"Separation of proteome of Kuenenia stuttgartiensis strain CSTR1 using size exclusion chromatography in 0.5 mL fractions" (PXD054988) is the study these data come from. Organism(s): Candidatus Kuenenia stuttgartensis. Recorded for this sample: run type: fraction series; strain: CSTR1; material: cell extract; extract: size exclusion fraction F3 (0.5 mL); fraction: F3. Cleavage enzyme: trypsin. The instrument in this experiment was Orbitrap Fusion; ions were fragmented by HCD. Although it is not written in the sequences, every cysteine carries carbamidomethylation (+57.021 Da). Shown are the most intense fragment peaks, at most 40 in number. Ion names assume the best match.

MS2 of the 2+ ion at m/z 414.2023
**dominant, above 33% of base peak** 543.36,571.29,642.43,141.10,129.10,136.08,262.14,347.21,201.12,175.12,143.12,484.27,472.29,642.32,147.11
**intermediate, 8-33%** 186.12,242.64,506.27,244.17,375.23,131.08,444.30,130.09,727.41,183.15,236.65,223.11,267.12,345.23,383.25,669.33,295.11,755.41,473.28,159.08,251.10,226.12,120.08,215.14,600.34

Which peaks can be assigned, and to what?
y1-H2O: 129.10
y1-NH3: 130.09
a2: 131.08
Y immonium: 136.08
y1: 147.11
b2: 159.08
y2: 262.14
y3: 375.23
y4: 506.27
y5: 669.33

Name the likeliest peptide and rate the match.
ASYMIDK
How sure: 99%
Close rivals: none found

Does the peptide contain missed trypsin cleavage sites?
No missed sites.

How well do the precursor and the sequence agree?
That is an error of +0.7 ppm, since the calculated m/z is 414.2020.